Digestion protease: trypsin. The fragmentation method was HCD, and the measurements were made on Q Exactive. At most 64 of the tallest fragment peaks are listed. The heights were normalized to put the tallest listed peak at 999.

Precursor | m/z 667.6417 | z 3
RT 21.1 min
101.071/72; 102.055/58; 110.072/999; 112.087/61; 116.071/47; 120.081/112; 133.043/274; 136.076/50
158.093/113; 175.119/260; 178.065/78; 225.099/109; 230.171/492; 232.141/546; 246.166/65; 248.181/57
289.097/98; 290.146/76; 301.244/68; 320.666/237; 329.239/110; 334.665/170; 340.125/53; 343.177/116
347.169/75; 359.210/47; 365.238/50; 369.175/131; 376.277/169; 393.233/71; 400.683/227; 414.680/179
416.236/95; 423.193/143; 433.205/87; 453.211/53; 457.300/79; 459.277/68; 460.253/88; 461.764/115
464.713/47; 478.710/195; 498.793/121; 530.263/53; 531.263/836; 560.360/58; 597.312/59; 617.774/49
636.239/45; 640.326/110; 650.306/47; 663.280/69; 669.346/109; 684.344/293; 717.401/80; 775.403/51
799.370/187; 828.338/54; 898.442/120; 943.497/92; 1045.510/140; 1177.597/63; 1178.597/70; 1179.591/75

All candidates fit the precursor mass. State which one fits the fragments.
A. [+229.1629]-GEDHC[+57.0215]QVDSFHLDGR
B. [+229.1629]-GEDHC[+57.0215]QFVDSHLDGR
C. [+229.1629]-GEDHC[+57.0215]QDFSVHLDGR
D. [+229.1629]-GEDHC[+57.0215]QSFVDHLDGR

Option B. Matched b and y ions by option: 12 for A, 14 for B, 12 for C and 12 for D.

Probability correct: 0.99
Fragment assignments: 110.072 is imm. H; 531.263 is b3; 232.141 is y2; 230.171 is whole tag; 684.344 is y6; 133.043 is imm. C(cam); 175.119 is y1; 478.710 is b6²⁺; 799.370 is y7; 414.680 is b5²⁺; 334.665 is b4²⁺; 1045.510 is y9; 898.442 is y8; 158.093 is y1-NH3; 120.081 is imm. F; 225.099 is int(SH); 289.097 is int(C[+57.0215]Q); 416.236 is b2; 460.253 is y4; 347.169 is y3; 101.071 is imm. Q; 112.087 is imm. R-NH3; 597.312 is y5; 102.055 is imm. E; 453.211 is int(DSHL); 340.125 is int(DSH); 650.306 is b4-H2O